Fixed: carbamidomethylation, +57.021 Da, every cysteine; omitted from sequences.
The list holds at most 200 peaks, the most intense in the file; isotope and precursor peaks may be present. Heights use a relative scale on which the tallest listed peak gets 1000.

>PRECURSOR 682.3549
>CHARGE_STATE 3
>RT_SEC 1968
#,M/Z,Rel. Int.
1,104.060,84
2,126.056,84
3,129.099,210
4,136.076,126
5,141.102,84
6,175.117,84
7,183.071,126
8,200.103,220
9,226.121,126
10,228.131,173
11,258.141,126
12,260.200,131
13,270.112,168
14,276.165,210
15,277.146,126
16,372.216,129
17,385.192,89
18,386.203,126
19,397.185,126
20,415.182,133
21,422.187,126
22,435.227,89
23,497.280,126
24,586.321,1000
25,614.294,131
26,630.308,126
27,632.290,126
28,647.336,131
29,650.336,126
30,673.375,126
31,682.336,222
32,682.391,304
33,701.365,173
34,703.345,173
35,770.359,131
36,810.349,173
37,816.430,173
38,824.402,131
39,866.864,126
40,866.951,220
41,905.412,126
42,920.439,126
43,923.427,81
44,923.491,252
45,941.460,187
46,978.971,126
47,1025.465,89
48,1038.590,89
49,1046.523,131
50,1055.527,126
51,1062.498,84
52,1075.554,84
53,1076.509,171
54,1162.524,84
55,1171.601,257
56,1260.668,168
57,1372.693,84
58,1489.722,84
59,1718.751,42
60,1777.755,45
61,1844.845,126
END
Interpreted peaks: 260.200 y2+ | 586.321 y5+ | 701.365 y6+ | 816.430 y14++ | 866.951 y15++ | 923.491 y16++ | 200.103 b2+ | 941.460 b17-NH3++
Possible sequences:
* AQITSPEFKDKVDPDNIK (confidence 90%)
Calculated monoisotopic mass: 2044.0477 Da | Precursor mass error: -2.4 ppm | Intensity explained: 26% | Bonds covered: 6 of 17 | Observed mass: 2044.043 Da | Order taken from the database: A1-Q2, S5-V12, P14-N16, I17-K18

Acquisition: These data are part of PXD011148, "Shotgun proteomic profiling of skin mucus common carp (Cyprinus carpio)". The specimen is from Cyprinus carpio. Sample conditions: material: skin mucus; treatment: non-exposed control; group: non-exposed control. The proteins had been digested by trypsin. Instrument of acquisition: TripleTOF 5600.